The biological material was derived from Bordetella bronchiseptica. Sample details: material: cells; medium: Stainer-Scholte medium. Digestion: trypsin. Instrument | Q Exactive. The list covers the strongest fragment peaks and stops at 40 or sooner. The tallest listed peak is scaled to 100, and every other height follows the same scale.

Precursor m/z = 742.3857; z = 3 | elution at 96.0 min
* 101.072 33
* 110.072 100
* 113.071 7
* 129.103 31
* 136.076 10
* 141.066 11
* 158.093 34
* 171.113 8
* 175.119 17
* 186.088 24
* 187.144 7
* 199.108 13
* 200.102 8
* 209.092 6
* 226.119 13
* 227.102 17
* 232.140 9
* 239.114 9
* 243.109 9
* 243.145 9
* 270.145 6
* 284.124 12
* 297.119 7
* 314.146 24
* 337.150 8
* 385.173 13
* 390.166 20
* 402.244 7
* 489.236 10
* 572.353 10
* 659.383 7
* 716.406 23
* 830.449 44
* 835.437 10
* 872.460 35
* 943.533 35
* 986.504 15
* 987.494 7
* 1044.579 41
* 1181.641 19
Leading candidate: NAQNKPEYVHTLNGSGLAVGR - high, 99%
Modified residues: none; Molecular formula: C95H153N31O31; Calculated mass: 2224.1349 Da; Error: +0.2 ppm; Matched intensity: 77%; Bond coverage: 13 of 20; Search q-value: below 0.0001; Protein match: Serine--tRNA ligase (serS, Q7WCM7)
Peak annotations:
110.072 imm. H
830.449 y9
1044.579 y11
943.533 y10
158.093 a2
101.072 imm. Q
186.088 b2
314.146 b3
716.406 y8
390.166 PEY internal
1181.641 y12
227.102 PE internal
175.119 y1
199.108 PE-CO internal
835.437 y16++
489.236 PEYV internal
572.353 y6
136.076 imm. Y
239.114 HT internal
232.140 y2
243.145 NK internal
243.109 QN internal
171.113 GL internal
200.102 AQ internal
297.119 b3-NH3
659.383 y7
402.244 y4
209.092 PE-H2O internal